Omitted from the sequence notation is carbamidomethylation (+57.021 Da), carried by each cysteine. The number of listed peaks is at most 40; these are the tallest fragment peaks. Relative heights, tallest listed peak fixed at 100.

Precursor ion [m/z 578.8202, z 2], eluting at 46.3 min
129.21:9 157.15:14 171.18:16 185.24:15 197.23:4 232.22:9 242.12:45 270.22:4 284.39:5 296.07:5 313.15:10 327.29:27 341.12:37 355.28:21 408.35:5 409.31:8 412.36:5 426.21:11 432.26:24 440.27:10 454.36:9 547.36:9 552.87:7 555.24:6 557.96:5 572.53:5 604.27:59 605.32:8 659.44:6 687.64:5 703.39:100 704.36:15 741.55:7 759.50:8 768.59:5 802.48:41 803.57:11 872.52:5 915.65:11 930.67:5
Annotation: y2 (232.22), y4 (432.26), y5 (547.36), y6 (604.27), y7 (703.39), y8 (802.48), y9 (915.65), b2 (171.18), b3 (242.12), b4 (355.28), b5 (454.36), y1-H2O (157.15), a4 (327.29), a9 (768.59), y6 iso1 (605.32), y7 iso1 (704.36), y8 iso1 (803.57)
Putative peptide: IGALVVGDAEGR - 0.99
Modified residues: none
Bond coverage: 8 of 11
Source protein: CBS domain-containing protein (KEC54_12770, A0AAX3WL81)
Residues: 35-46
Taxon: Methylorubrum extorquens
Residues the ladder does not order: I1-G2, A9-E10, G11-R12

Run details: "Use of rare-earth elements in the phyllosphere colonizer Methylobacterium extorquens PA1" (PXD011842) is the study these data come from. The origin of the sample is Methylorubrum extorquens PA1. Digestion of the proteins employed trypsin. Fragmentation was carried out by HCD, with Orbitrap Fusion as the instrument. Fragment masses are of low resolution, good to about 0.5 m/z.